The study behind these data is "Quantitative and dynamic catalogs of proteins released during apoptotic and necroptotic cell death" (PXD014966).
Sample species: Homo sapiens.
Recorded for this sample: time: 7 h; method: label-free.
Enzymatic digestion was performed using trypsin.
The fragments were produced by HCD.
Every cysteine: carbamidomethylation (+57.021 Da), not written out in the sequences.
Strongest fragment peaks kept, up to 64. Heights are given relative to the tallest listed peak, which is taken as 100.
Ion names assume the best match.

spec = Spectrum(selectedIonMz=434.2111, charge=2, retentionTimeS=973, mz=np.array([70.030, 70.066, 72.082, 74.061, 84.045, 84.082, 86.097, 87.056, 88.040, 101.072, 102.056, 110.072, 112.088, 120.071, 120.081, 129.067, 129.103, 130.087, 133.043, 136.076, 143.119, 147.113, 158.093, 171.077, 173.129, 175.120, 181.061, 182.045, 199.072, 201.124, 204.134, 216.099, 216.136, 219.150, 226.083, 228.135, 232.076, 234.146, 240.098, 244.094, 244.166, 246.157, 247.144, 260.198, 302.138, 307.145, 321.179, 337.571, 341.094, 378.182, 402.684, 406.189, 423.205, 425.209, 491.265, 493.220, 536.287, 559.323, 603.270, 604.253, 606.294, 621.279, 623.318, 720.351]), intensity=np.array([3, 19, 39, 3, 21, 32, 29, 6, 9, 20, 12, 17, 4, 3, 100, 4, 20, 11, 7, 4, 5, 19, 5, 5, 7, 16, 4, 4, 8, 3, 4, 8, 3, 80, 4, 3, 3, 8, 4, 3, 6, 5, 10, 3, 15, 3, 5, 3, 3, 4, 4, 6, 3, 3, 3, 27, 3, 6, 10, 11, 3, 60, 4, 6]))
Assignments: 175.120 is y1+, 246.157 is y2+, 406.189 is y3+, 493.220 is y4+, 621.279 is y5+, 720.351 is y6+, 247.144 is b2+, 158.093 is y1-NH3+, 603.270 is y5-H2O+, 302.138 is y5-H2O++, 604.253 is b5-H2O+, 219.150 is a2+, 425.209 is prec-H2O++, 216.099 is QS internal, 228.135 is VQ internal, 232.076 is CA internal, 72.082 is immonium V, 84.045 is immonium Q-NH3, 101.072 is immonium Q, 112.088 is immonium R-NH3, 120.081 is immonium F, 133.043 is immonium C(cam)
Possible identities:
* FVQSCAR: 99%
Mods: only the fixed ones; Molecular formula: C36H58N12O11S; Calculated monoisotopic mass: 866.4069 Da; Mass error: +0.9 ppm; Cleavages seen: 6 of 6; Organism: Homo sapiens; Neutral mass: 866.408 Da; Order not shown by the fragments: none